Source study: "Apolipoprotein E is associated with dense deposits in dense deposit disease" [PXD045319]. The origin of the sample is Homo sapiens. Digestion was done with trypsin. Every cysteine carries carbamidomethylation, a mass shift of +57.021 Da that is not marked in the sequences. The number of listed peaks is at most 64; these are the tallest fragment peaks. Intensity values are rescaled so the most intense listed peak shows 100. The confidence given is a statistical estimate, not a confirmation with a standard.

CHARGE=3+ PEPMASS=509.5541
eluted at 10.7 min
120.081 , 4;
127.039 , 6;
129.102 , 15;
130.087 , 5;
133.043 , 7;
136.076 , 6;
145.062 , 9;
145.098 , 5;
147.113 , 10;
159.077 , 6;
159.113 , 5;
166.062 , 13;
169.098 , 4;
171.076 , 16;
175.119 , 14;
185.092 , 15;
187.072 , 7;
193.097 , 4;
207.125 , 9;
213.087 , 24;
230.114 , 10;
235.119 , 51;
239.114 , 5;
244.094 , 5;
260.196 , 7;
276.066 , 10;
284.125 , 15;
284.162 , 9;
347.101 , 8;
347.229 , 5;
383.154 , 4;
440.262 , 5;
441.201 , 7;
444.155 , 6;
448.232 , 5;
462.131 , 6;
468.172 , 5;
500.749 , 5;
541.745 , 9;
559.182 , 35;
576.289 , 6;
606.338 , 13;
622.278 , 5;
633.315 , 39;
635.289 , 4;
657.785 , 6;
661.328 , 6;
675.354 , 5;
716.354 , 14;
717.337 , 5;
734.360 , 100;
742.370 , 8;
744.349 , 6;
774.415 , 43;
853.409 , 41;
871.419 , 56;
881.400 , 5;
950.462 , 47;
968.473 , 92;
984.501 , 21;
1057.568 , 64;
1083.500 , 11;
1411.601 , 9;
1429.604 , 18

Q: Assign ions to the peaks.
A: 133.043 imm. C(cam), 159.077 internal-TG, 175.119 y1, 185.092 a2, 187.072 internal-DA, 207.125 internal-PH-CO, 213.087 b2, 235.119 internal-PH, 239.114 internal-HT, 276.066 internal-CD, 284.125 b3, 347.101 internal-DAC, 444.155 b4, 448.232 y3, 462.131 internal-DACD, 559.182 b5, 576.289 y4, 633.315 y5, 657.785 y11++, 716.354 y6-H2O, 717.337 y6-NH3, 734.360 y6, 853.409 y7-H2O, 871.419 y7, 950.462 y8-H2O, 968.473 y8, 1083.500 y9, 1429.604 y12

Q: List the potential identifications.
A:
* PDACDPHTGQCLR [99%]

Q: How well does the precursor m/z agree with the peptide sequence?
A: The m/z calculates to 509.5540, so the error is +0.2 ppm.

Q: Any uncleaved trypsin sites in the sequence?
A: Missed cleavages: none.

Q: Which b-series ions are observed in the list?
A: b2, b3, b4 and b5.

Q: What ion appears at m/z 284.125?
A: m/z 284.125 corresponds to b3, i.e. the first 3 residues (PDA), charge 1+.